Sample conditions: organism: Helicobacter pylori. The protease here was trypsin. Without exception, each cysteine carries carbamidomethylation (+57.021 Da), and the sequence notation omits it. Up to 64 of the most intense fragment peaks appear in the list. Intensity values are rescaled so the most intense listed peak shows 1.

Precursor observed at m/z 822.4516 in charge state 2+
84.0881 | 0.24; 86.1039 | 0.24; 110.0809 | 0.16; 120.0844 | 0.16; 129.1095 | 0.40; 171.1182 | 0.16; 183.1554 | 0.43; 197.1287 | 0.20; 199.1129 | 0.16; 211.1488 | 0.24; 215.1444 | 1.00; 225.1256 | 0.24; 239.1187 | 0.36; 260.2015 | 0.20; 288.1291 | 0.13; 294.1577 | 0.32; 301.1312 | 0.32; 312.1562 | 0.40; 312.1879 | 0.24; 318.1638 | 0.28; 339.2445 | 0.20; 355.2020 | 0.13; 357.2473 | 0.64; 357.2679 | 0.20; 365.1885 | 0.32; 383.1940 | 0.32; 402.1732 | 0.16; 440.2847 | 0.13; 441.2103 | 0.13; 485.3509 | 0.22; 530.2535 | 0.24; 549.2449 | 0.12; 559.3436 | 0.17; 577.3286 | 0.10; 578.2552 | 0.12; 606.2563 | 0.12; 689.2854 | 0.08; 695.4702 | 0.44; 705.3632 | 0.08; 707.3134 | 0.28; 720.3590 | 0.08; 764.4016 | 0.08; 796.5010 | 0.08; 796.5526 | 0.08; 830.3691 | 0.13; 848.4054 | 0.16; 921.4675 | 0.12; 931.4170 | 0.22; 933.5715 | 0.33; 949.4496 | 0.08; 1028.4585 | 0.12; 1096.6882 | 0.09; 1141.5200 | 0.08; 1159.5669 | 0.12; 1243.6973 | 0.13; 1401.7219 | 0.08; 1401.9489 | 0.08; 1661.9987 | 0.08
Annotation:
260.2015  y2
357.2473  y3
485.3509  y4
695.4702  y6
796.5526  y7
933.5715  y8
1096.6882  y9
1243.6973  y10
848.4054  b7
949.4496  b8
1159.5669  b10
339.2445  y3-H2O
225.1256  b2-H2O
312.1562  b3-H2O
383.1940  b4-H2O
530.2535  b5-H2O
830.3691  b7-H2O
931.4170  b8-H2O
1028.4585  b9-H2O
215.1444  a2
171.1182  internal TP-CO
199.1129  internal TP
211.1488  internal PL
239.1187  internal HT
301.1312  internal YH
440.2847  internal TPLK
549.2449  internal FYHT
120.0844  imm. F
Top hit: EISAFYHTPLKPIK
ID confidence: 0.99
PTMs: none | Molecular formula: C79H122N18O20 | Calculated monoisotopic mass: 1642.9083 Da | Precursor mass error: -11.9 ppm | Bond coverage: 8 of 13 | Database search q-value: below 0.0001 | Measured neutral mass: 1642.889 Da | Residues the ladder does not order: E1-A4, P9-L10, I13-K14